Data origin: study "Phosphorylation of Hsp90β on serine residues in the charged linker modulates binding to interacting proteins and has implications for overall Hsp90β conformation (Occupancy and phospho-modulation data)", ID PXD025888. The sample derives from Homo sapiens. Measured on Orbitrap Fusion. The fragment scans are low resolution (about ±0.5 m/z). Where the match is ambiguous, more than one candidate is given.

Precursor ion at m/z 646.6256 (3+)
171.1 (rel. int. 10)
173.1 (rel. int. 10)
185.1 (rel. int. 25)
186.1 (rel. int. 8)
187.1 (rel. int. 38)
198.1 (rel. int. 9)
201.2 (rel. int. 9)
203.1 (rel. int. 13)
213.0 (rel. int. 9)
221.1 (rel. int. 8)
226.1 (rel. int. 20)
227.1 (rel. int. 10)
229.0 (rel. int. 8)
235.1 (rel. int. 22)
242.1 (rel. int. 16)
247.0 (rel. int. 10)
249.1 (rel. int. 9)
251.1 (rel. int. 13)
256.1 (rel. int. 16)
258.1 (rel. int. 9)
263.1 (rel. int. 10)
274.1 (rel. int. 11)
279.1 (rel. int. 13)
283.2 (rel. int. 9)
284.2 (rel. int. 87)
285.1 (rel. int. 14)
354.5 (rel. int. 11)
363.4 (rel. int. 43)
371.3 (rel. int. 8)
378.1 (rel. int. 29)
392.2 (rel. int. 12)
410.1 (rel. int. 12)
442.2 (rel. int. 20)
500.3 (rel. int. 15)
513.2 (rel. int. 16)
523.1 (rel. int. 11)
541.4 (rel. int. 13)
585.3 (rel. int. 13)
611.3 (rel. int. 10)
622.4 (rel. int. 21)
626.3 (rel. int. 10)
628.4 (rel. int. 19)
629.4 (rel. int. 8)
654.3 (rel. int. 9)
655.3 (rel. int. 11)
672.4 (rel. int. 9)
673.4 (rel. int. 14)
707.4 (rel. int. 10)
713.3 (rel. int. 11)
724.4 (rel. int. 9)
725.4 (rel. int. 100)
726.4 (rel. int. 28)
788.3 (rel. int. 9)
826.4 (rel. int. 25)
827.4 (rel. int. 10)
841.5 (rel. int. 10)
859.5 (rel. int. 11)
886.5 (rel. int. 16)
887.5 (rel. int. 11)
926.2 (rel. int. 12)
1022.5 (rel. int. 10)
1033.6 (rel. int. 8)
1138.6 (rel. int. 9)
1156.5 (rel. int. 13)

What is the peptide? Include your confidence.
* MMDYLQGSGETPQTDVR(+10) (0.99)

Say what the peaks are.
y_1 185.1, a_2 235.1, b_2 263.1, y_2 284.2, y_6²⁺ 363.4, b_3 378.1, y_4 500.3, a_4 513.2, y_5-NH3 611.3, a_5 626.3, y_5 628.4, y_5 isotope 629.4, b_5 654.3, y_6-H2O 707.4, y_6 725.4, y_6 isotope 726.4, y_7 826.4, y_7 isotope 827.4, y_11 1156.5

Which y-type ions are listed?
y1, y2, y4, y5, y6, y7 and y11.